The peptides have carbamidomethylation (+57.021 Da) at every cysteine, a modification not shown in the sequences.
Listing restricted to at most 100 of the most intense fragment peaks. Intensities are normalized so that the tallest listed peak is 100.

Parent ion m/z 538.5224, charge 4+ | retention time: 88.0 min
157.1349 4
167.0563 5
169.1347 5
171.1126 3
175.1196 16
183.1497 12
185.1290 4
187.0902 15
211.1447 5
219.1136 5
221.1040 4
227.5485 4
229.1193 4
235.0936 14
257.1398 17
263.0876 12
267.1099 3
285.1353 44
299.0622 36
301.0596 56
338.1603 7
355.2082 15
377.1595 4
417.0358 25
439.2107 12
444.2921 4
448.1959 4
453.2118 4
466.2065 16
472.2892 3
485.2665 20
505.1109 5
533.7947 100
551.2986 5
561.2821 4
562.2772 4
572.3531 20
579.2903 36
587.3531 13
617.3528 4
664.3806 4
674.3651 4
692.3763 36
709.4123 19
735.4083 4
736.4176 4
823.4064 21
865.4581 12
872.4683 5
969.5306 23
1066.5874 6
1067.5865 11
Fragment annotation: 175.1196: y(1), 444.2921: y(4), 572.3531: y(6), 709.4123: y(7), 355.2082: y(7)²⁺, 872.4683: y(8), 969.5306: y(9), 485.2665: y(9)²⁺, 1066.5874: y(10), 533.7947: y(10)²⁺, 267.1099: b(2), 466.2065: b(5), 579.2903: b(6), 692.3763: b(7), 377.1595: b(4)-H2O, 448.1959: b(5)-H2O, 561.2821: b(6)-H2O, 674.3651: b(7)-H2O, 551.2986: a(6), 664.3806: a(7), 157.1349: internal AL-CO, 185.1290: internal AL, 235.0936: internal MM-CO, 263.0876: internal MM
Sequences that fit:
#1 EHGAALLMMMPPYHGAGVLR [almost certain, 99%]
Modifications: none; Elemental formula: C95H151N27O24S3; Precursor mass error: +0.8 ppm; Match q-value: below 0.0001; Source protein: 2-dehydro-3-deoxy-L-arabinonate dehydratase (Pden_4666, A1BB33); Position in protein: 101-120

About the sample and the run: The sample was sourced from Paracoccus denitrificans PD1222. Recorded for this sample: strain: PD1222; material: cells; time: mid-exponential phase; extract: SDS lysate, tryptic peptides (SP3). Proteolytic enzyme: trypsin. The measurements were made on Q Exactive.